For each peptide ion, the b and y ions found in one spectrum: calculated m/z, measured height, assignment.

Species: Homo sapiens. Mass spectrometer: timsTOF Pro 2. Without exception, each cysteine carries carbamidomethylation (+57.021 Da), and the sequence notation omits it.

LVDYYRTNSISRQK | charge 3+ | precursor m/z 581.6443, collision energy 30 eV
[213.1598]=16 (b2+)
[328.1867]=32 (b3+)
[359.7140]=20 (y6++)
[467.2592]=24 (y8++)
[491.2500]=14 (b4+)
[518.3045]=33 (y4+)
[545.3098]=12 (y9++)
[626.8415]=28 (y10++)
[631.3886]=9 (y5+)
[708.3731]=38 (y11++)
[718.4206]=9 (y6+)
[734.8808]=9 (b12++)
[765.8866]=100 (y12++)
[798.9101]=10 (b13++)
[810.4145]=13 (b6+)
[815.4208]=99 (y13++)
[832.4636]=4 (y7+)
[911.4622]=15 (b7+)
[933.5112]=8 (y8+)
[1025.5051]=11 (b8+)
[1112.5371]=13 (b9+)

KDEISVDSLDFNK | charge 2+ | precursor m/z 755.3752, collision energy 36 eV
[408.2242]=42 (y3+)
[523.2511]=37 (y4+)
[672.3563]=37 (b6+)
[723.3672]=41 (y6+)
[787.3832]=24 (b7+)
[838.3941]=36 (y7+)
[937.4625]=33 (y8+)
[987.4993]=36 (b9+)
[1024.4945]=100 (y9+)
[1102.5262]=31 (b10+)
[1249.5947]=25 (b11+)
[1266.6212]=31 (y11+)
[1381.6482]=14 (y12+)

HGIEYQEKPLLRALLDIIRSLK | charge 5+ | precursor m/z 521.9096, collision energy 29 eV
[308.1717]=60 (b3+)
[364.6718]=100 (b6++)
[600.2776]=69 (b5+)
[616.4141]=32 (y5+)
[705.9614]=72 (y12++)
[728.3362]=39 (b6+)
[729.4981]=57 (y6+)
[762.5034]=98 (y13++)
[811.0298]=81 (y14++)
[857.3788]=60 (b7+)
[875.0773]=37 (y15++)
[985.4738]=71 (b8+)
[1141.7303]=33 (y10+)

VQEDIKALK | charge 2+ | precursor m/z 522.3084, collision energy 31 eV
[260.1969]=50 (y2+)
[357.1768]=59 (b3+)
[572.4130]=36 (y5+)
[585.2878]=36 (b5+)
[687.4399]=52 (y6+)
[713.3828]=47 (b6+)
[784.4199]=44 (b7+)
[816.4825]=100 (y7+)
[897.5040]=5 (b8+)
[944.5411]=46 (y8+)

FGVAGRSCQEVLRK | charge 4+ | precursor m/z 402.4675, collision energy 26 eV
[416.2980]=76 (y3+)
[515.3664]=84 (y4+)
[616.8300]=100 (y10++)
[644.4090]=73 (y5+)
[652.3486]=93 (y11++)
[932.4982]=95 (y7+)

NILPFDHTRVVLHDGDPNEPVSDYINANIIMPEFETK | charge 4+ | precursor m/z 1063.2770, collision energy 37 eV
[377.2031]=67 (y3+)
[524.2715]=81 (y4+)
[703.8528]=100 (y12++)
[750.3668]=68 (y6+)
[881.4073]=47 (y7+)
[994.4914]=82 (y8+)
[1366.1592]=75 (b24++)
[1406.6985]=27 (y12+)

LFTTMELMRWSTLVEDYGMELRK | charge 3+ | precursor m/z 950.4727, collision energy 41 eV
[362.2074]=53 (b3+)
[367.2049]=73 (y6++)
[448.7366]=79 (y7++)
[506.2500]=99 (y8++)
[620.3055]=81 (y10++)
[655.3252]=45 (b10++)
[676.3810]=19 (y5+)
[698.8412]=54 (b11++)
[723.3382]=45 (b6+)
[733.4025]=91 (y6+)
[770.8875]=98 (y13++)
[805.9071]=63 (b13++)
[836.4222]=22 (b7+)
[855.4413]=55 (b14++)
[863.9271]=51 (y14++)
[896.4658]=79 (y7+)
[1007.4979]=51 (y16++)
[1011.4928]=24 (y8+)
[1064.0399]=39 (y17++)
[1123.5638]=33 (b9+)
[1128.5612]=100 (y18++)
[1140.5354]=21 (y9+)
[1194.0814]=73 (y19++)
[1239.6038]=44 (y10+)
[1244.6053]=74 (y20++)
[1295.1292]=62 (y21++)
[1309.6432]=45 (b10+)
[1352.1526]=66 (b22++)
[1352.6879]=27 (y11+)
[1368.6633]=35 (y22++)
[1453.7356]=34 (y12+)
[1540.7676]=30 (y13+)

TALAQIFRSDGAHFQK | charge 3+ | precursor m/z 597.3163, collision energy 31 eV
[275.1714]=21 (y2+)
[280.1530]=8 (y4++)
[286.1761]=38 (b3+)
[344.1823]=28 (y6++)
[357.2133]=10 (b4+)
[422.2398]=18 (y3+)
[485.2718]=24 (b5+)
[523.2623]=25 (y9++)
[559.2987]=25 (y4+)
[596.7965]=28 (y10++)
[598.3559]=26 (b6+)
[630.3358]=21 (y5+)
[653.3386]=38 (y11++)
[687.3573]=16 (y6+)
[717.3679]=46 (y12++)
[752.8864]=100 (y13++)
[802.3842]=24 (y7+)
[809.4285]=60 (y14++)
[822.4181]=16 (b15++)
[844.9470]=12 (y15++)
[889.4163]=20 (y8+)
[1045.5173]=10 (y9+)

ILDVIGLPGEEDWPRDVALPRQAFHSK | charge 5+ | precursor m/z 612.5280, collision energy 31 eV
[342.2024]=77 (b3+)
[441.2708]=40 (b4+)
[554.3548]=30 (b5+)
[577.8251]=100 (y10++)
[611.3763]=44 (b6+)
[627.3593]=83 (y11++)
[684.8727]=82 (y12++)
[724.4603]=66 (b7+)
[811.4497]=35 (y14++)
[873.4689]=94 (y7+)
[988.5098]=31 (b18++)
[1083.6058]=33 (y9+)
[1119.5562]=43 (y19++)